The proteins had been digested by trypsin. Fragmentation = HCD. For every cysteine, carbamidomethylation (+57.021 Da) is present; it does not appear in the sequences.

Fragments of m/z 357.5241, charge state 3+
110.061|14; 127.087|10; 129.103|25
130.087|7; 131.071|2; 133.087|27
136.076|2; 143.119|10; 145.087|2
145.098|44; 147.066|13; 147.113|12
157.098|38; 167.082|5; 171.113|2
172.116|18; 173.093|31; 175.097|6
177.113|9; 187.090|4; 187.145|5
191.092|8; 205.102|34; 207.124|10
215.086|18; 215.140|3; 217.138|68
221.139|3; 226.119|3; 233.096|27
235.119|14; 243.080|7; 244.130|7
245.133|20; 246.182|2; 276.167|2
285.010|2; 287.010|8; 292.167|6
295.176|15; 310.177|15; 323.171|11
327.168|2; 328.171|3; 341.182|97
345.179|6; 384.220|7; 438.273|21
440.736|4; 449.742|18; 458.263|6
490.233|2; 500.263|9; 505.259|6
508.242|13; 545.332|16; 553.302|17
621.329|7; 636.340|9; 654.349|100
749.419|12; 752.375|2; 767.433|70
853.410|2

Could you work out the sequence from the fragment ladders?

The neutral mass is 1069.550 Da for the 3+ precursor at m/z 357.5241.

From the C-terminus, the y series, with water plus one proton (19.018) as its origin:
y1 147.113: +128.095 = K
y2 310.177: +163.064 = Y
y3 438.273: +128.096 = K
y4 553.302: +115.029 = D
y5 654.349: +101.047 = T
y6 767.433: +113.084 = L/I
Remainder from the last y ion to MH+: 303.12 = maybe M(+15.99) + R; order not shown

Together the steps give <303.12>LTDKYK, with each open stretch written as its mass. Leu and Ile weigh the same, so both are written L.

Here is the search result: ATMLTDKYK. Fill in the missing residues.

ATM weighs 303.125, for the gap of 303.12.
Total: 1069.548 Da calculated, 1069.550 Da from the precursor.

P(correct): 0.99
Annotation: 147.113 -> y1, 310.177 -> y2, 438.273 -> y3, 553.302 -> y4, 654.349 -> y5, 767.433 -> y6, 384.220 -> y6++, 449.742 -> y7++, 500.263 -> y8++, 173.093 -> b2, 129.103 -> y1-H2O, 130.087 -> y1-NH3, 292.167 -> y2-H2O, 636.340 -> y5-H2O, 749.419 -> y6-H2O, 440.736 -> y7-H2O++, 145.098 -> a2, 327.168 -> internal TDK-H2O, 345.179 -> internal TDK, 458.263 -> internal LTDK, 508.242 -> internal TDKY, 136.076 -> imm. Y